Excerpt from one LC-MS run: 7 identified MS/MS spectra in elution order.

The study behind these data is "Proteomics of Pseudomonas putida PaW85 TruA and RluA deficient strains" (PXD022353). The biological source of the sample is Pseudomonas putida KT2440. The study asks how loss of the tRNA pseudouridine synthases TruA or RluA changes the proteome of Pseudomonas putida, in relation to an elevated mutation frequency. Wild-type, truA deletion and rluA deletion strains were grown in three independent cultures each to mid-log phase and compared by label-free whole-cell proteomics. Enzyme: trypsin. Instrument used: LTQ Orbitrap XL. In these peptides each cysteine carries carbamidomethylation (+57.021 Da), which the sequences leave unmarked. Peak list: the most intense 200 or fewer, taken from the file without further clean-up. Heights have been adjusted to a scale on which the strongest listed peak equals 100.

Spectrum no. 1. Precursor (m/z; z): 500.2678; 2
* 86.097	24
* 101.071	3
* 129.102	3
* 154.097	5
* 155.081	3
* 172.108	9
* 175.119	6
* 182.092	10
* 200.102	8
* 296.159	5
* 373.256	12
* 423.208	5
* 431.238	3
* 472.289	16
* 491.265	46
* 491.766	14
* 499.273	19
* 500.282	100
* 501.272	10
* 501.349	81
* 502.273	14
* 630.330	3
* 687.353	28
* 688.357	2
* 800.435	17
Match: QALGQAQQR (near certain)
Formula: C40H70N16O14; Monoisotopic mass: 998.5257 Da; Explained intensity: 43%; Bond coverage: 6 of 8; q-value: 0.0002; Organism: Pseudomonas putida
Peaks accounted for:
| m/z | ion |
|---|---|
| 491.265 | p-H2O++ |
| 687.353 | y6 |
| 86.097 | Imm-L/I |
| 800.435 | y7 |
| 491.766 | p-H2O++ 13C |
| 502.273 | y4 |
| 182.092 | b2-H2O |
| 172.108 | a2 |
| 200.102 | b2 |
| 175.119 | y1 |
| 296.159 | b3-NH3 |
| 431.238 | y3 |
| 630.330 | y5 |
| 101.071 | a1 |
| 688.357 | y6 13C |

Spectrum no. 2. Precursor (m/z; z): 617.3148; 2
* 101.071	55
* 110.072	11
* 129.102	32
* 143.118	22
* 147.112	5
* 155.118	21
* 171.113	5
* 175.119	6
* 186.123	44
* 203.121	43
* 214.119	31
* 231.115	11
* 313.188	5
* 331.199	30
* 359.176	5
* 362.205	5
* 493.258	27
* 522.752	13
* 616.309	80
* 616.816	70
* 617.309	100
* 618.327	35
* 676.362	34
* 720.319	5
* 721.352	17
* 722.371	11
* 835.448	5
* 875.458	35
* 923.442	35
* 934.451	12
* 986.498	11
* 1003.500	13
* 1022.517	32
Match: VMQAQGSGLTNK (very likely)
Formula: C50H88N16O18S; Monoisotopic mass: 1232.6183 Da; Explained intensity: 32%; Bond coverage: 5 of 11; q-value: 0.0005; Organism: Pseudomonas putida
Peaks accounted for:
| m/z | ion |
|---|---|
| 101.071 | Imm-Q |
| 203.121 | a2 |
| 875.458 | y9 |
| 676.362 | y7 |
| 129.102 | y1-H2O |
| 493.258 | y10-H2O++ |
| 1003.500 | y10 |
| 231.115 | b2 |
| 986.498 | y10-NH3 |
| 362.205 | y3 |
| 147.112 | y1 |
| 359.176 | b3 |

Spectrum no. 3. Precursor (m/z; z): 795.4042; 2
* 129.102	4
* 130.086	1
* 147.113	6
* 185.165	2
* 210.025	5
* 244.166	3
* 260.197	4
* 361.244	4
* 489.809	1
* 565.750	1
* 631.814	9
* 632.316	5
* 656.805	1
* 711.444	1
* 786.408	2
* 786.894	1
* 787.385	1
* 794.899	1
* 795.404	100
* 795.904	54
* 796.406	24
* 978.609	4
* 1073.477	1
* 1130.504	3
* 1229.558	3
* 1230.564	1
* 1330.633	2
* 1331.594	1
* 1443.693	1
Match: LVDSREDEEGVTLK (very likely)
Formula: C66H112N18O27; Monoisotopic mass: 1588.7944 Da; Explained intensity: 92%; Bond coverage: 6 of 13; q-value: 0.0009; Organism: Pseudomonas putida
Peaks accounted for:
| m/z | ion |
|---|---|
| 795.404 | p++ |
| 795.904 | p++ 13C |
| 796.406 | p++ 13C2 |
| 631.814 | y11++ |
| 147.113 | y1 |
| 632.316 | y11++ 13C |
| 361.244 | y3 |
| 260.197 | y2 |
| 129.102 | y1-H2O |
| 1229.558 | b11 |
| 1130.504 | b10 |
| 185.165 | a2 |
| 1073.477 | b9 |
| 130.086 | y1-NH3 |
| 786.894 | p-NH3++ |
| 656.805 | b12-H2O++ |
| 1443.693 | b13 |
| 565.750 | b10++ |
| 1230.564 | b11 13C |

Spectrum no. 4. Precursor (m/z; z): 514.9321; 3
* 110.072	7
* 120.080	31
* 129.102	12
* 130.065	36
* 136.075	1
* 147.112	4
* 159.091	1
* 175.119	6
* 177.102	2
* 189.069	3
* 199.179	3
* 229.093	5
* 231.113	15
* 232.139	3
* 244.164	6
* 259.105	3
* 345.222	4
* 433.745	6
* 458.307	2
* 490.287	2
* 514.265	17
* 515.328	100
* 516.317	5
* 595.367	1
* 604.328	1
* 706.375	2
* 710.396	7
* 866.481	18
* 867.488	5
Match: MGFNNLGVDHLLGR (near certain)
Formula: C67H107N21O19S; Monoisotopic mass: 1541.7773 Da; Explained intensity: 34%; Bond coverage: 11 of 13; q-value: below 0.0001; Organism: Pseudomonas putida
Peaks accounted for:
| m/z | ion |
|---|---|
| 120.080 | Imm-F |
| 866.481 | y8 |
| 110.072 | Imm-H |
| 710.396 | y6 |
| 433.745 | y8++ |
| 175.119 | y1 |
| 229.093 | NN internal |
| 867.488 | y8 13C |
| 345.222 | y3 |
| 189.069 | b2 |
| 232.139 | y2 |
| 706.375 | y13++ |
| 490.287 | y9++ |
| 458.307 | y4 |
| 595.367 | y5 |
| 604.328 | y11++ |

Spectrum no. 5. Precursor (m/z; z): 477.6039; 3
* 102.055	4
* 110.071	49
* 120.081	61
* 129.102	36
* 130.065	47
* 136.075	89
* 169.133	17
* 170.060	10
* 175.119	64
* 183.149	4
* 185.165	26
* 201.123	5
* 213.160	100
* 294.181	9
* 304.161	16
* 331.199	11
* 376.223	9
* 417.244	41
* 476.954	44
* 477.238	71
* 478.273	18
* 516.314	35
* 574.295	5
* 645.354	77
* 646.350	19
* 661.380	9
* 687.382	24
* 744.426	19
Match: TKSWALVEVLER (near certain)
Formula: C65H107N17O19; Monoisotopic mass: 1429.7929 Da; Explained intensity: 31%; Bond coverage: 7 of 11; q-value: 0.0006; Organism: Pseudomonas putida
Peaks accounted for:
| m/z | ion |
|---|---|
| 645.354 | y5 |
| 175.119 | y1 |
| 417.244 | y3 |
| 516.314 | y4 |
| 687.382 | b6 |
| 744.426 | y6 |
| 304.161 | y2 |
| 574.295 | b5 |
| 102.055 | Imm-E |

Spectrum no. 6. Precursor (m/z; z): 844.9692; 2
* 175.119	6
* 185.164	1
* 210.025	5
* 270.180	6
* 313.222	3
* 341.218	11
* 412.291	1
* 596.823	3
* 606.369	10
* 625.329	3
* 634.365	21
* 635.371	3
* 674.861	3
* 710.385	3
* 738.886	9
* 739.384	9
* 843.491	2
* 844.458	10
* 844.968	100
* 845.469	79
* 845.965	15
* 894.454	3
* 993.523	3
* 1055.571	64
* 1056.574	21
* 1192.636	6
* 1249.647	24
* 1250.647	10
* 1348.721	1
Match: VGLAVGHPDLIEALER (very likely)
Formula: C75H125N21O23; Monoisotopic mass: 1687.9257 Da; Explained intensity: 90%; Bond coverage: 6 of 15; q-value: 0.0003; Organism: Pseudomonas putida
Peaks accounted for:
| m/z | ion |
|---|---|
| 844.968 | p++ |
| 845.469 | p++ 13C |
| 1055.571 | y9 |
| 1249.647 | y11 |
| 1056.574 | y9 13C |
| 634.365 | b7 |
| 845.965 | p++ 13C2 |
| 341.218 | b4 |
| 606.369 | a7 |
| 1250.647 | y11 13C |
| 175.119 | y1 |
| 1192.636 | y10 |
| 270.180 | b3 |
| 710.385 | y13++ |
| 625.329 | y11++ |
| 674.861 | y12++ |
| 596.823 | y10++ |
| 635.371 | b7 13C |
| 313.222 | a4 |
| 1348.721 | y12 |

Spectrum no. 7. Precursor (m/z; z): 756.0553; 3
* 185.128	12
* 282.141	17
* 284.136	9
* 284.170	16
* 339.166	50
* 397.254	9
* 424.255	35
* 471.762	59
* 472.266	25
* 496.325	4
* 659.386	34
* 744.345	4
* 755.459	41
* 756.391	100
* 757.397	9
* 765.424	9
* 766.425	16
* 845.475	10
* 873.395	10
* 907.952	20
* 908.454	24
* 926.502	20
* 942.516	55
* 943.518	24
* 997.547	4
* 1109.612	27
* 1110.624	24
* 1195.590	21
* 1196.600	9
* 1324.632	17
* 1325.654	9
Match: [Gln->pyro-Glu]-QGLGIGGLKDASDEPWYVLHK (near certain)
Formula: C104H156N26O31; Monoisotopic mass: 2265.1430 Da; Explained intensity: 54%; Bond coverage: 9 of 20; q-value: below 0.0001; Organism: Pseudomonas putida
Peaks accounted for:
| m/z | ion |
|---|---|
| 471.762 | y7++ |
| 942.516 | y7 |
| 339.166 | b4 |
| 659.386 | y5 |
| 472.266 | y7++ 13C |
| 908.454 | y16++ 13C |
| 943.518 | y7 13C |
| 1195.590 | b13 |
| 907.952 | y16++ |
| 1324.632 | b14 |
| 282.141 | b3 |
| 284.170 | y2 |
| 397.254 | y3 |
| 1196.600 | b13 13C |
| 284.136 | PW internal |
| 496.325 | y4 |